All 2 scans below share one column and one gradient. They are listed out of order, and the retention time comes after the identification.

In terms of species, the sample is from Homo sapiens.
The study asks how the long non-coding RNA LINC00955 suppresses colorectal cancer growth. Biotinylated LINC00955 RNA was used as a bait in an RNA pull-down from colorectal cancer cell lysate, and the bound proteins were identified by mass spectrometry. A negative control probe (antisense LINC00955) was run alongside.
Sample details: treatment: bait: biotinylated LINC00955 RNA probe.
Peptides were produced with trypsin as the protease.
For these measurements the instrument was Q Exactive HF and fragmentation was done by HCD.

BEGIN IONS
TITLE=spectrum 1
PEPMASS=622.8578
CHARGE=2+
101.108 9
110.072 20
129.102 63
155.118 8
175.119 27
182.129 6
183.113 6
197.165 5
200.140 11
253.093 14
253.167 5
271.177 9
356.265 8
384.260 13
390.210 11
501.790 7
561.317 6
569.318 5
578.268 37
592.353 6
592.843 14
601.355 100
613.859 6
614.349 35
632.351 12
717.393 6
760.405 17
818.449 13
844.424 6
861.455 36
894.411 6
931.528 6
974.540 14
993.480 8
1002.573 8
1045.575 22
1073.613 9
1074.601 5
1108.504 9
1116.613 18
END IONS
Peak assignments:
175.119  y1 +R
390.210  y3 +SQ
561.317  y4 +K(+43.01)
632.351  y5 +A
760.405  y6 +Q
861.455  y7 +T
974.540  y8 +L
1045.575  y9 +A
1116.613  y10 +A
200.140  b2 +KA
271.177  b3 +A
384.260  b4 +L
844.424  y7-17
182.129  b2-18
183.113  b2-17
253.167  b3-18
101.108  a1
356.265  a4
614.349  parent-17^2+
What it could be:
- KAALTQAK(+43.01)SQR - 90%
Elution time: 12.9 minutes

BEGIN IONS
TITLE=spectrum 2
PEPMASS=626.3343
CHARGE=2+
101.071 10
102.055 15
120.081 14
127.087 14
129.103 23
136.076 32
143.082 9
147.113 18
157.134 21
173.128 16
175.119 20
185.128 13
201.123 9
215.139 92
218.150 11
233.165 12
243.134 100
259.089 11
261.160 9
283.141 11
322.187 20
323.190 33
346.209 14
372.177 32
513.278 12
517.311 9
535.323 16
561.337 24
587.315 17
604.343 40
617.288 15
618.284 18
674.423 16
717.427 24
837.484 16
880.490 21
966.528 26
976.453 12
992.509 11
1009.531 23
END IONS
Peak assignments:
147.113  y1 +K
218.150  y2 +A
346.209  y3 +Q
517.311  y4 +K(+43.01)
604.343  y5 +S
717.427  y6 +I
880.490  y7 +Y
1009.531  y8 +E
243.134  b2 +IE
372.177  b3 +E
129.103  y1-18
201.123  y2-17
587.315  y5-17
992.509  y8-17
215.139  a2
101.071  imm(Q)
102.055  imm(E)
136.076  imm(Y)
What it could be:
- IEEYISK(+43.01)QAK - 90%
Elution time: 24.3 minutes